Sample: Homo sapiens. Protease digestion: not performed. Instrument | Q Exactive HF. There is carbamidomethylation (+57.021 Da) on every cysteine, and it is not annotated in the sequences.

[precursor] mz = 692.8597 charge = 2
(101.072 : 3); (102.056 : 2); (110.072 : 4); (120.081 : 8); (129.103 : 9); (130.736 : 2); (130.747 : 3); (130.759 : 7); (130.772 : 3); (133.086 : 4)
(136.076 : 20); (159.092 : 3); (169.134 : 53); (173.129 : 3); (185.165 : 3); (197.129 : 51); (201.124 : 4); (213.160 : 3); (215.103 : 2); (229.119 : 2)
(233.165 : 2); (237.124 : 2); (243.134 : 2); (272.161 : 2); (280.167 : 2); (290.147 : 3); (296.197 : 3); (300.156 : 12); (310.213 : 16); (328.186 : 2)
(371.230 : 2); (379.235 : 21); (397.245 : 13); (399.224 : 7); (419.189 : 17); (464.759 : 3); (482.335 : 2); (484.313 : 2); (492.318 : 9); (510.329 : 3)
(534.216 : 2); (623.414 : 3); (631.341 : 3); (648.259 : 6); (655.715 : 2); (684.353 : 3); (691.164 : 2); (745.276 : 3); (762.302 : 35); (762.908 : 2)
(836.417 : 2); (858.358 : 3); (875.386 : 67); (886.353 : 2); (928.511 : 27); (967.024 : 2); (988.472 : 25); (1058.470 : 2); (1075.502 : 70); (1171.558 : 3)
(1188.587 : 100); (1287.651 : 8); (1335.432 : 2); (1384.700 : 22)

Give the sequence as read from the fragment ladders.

The precursor is at m/z 692.8597, its charge is 2+, and its neutral mass is 1383.705 Da.

y-ion ladder, read starting at the C-terminus, from H2O plus a proton (19.018):
y2 290.147: +271.129 = tentatively D + R, order unknown
y3 419.189: +129.042 = E
y4 534.216: +115.027 = D
y5 648.259: +114.043 = N
y6 762.302: +114.043 = N
y7 875.386: +113.084 = L/I
y8 988.472: +113.086 = L/I
y9 1075.502: +87.030 = S
y10 1188.587: +113.085 = L/I
y11 1287.651: +99.064 = V
From the final y ion to the full peptide (MH+): 97.06 = P

Reading from the N-terminal end, the b series starts at a proton (1.007):
b2 197.129: +196.122 = tentatively P + V, order unknown
b3 310.213: +113.084 = L/I
b4 397.245: +87.032 = S
b5 510.329: +113.084 = L/I
b6 623.414: +113.085 = L/I

Together the steps give PVLSLLNNDE[271.129 Da], with each open stretch written as its mass. L = Leu or Ile.

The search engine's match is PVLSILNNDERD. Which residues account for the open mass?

Gap 271.129 -> RD (271.128)
Its calculated mass is 1383.699 Da, and the precursor gives 1383.705.

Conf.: 0.99
Assignments: 102.056 (imm(E)), 169.134 (a2), 173.129 (LS-CO internal), 185.165 (VL-CO internal), 197.129 (b2), 201.124 (LS internal), 213.160 (VL internal), 290.147 (y2), 310.213 (b3), 379.235 (b4-H2O), 397.245 (b4), 419.189 (y3), 482.335 (a5), 492.318 (b5-H2O), 510.329 (b5), 534.216 (y4), 623.414 (b6), 648.259 (y5), 745.276 (y6-NH3), 762.302 (y6), 858.358 (y7-NH3), 875.386 (y7), 988.472 (y8), 1058.470 (y9-NH3), 1075.502 (y9), 1171.558 (y10-NH3), 1188.587 (y10), 1287.651 (y11), 1384.700 (precursor)